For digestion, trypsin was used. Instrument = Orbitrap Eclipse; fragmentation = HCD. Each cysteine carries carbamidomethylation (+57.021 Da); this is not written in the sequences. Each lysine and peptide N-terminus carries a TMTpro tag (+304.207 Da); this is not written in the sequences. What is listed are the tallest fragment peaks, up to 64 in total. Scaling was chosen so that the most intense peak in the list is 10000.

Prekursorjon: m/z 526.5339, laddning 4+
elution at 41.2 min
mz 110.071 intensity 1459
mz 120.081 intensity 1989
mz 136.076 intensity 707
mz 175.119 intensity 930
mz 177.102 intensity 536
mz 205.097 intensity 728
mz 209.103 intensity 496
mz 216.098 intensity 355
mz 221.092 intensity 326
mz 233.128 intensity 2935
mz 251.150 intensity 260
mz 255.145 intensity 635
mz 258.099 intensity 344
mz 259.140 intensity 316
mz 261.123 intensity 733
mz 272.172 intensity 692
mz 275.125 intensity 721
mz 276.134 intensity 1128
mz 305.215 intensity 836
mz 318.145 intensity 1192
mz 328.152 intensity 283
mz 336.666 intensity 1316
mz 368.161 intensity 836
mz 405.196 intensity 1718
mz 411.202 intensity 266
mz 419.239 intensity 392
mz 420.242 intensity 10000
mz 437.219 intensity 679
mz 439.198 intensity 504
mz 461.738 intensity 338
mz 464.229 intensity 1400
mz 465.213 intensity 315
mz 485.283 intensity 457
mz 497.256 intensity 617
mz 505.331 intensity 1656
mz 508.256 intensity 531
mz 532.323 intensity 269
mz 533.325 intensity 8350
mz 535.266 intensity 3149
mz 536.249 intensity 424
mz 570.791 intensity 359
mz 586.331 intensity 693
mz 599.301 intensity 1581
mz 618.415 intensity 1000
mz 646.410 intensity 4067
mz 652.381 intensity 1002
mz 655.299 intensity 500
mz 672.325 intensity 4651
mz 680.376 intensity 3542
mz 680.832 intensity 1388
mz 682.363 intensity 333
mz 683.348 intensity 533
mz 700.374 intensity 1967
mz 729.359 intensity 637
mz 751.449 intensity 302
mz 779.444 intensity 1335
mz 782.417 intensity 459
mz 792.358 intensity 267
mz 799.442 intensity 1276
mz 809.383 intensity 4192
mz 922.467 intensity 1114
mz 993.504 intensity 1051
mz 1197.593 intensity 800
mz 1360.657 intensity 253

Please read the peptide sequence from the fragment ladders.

The 4+ precursor ion, m/z 526.5339, has neutral mass 2102.106 Da.

For the y series, read from the C-terminus and start from water plus a proton (19.018):
y1 175.119: +156.101 = R
y? 464.229: +289.110 = a stretch of undetermined residues
y? 535.266: +71.037 = A
y? 672.325: +137.059 = H
y? 809.383: +137.058 = H
y? 922.467: +113.084 = L/I
y? 993.504: +71.037 = A
y? 1197.593: +204.089 = perhaps F + G (order unknown)
y? 1360.657: +163.064 = Y
The last y ion falls 742.46 short of MH+, which corresponds to a stretch of undetermined residues

Beginning at a proton (1.007), read the b ions from the N-terminus:
b1 420.242: +419.235 = D with the terminal +304.21
b2 533.325: +113.083 = L/I
b3 646.410: +113.085 = L/I

From b 646.410, y 1360.657 and the neutral mass: 97.05 = P

From these steps alone: DLLPY<gap 204.089>ALHHA<gap 289.110>R. L is written for L/I.

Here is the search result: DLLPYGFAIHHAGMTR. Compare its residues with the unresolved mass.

204.089 = GF (calculated 204.090)
289.110 = GMT (calculated 289.110)
Whole peptide: calculated 2102.106 Da, measured 2102.106.

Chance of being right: 0.99
Annotated peaks:
b1	420.24
b2	533.33
y6	672.33
y7	809.38
b3	646.41
y5	535.27
internal PY-CO	233.13
imm(F)	120.08
y7++	405.20
a2	505.33
y11++	599.30
imm(H)	110.07
y4	464.23
y12++	680.83
y6++	336.67
internal PYG	318.15
internal GFA	276.13
y8	922.47
y9	993.50
a3	618.42
y1	175.12
cleaved tag	305.22
internal YGF	368.16
y11	1197.59
internal PY	261.12
internal GF	205.10
internal HH	275.13
imm(Y)	136.08
y13++	729.36
y9++	497.26
internal GF-CO	177.10
internal YGFA	439.20
y6-NH3	655.30
internal HA	209.10
internal PYGFA	536.25
y10++	570.79
y8++	461.74
internal YG	221.09
y2-NH3	259.14
internal PYGF	465.21
y6-NH3++	328.15
y7-NH3	792.36
internal IH	251.15
y12	1360.66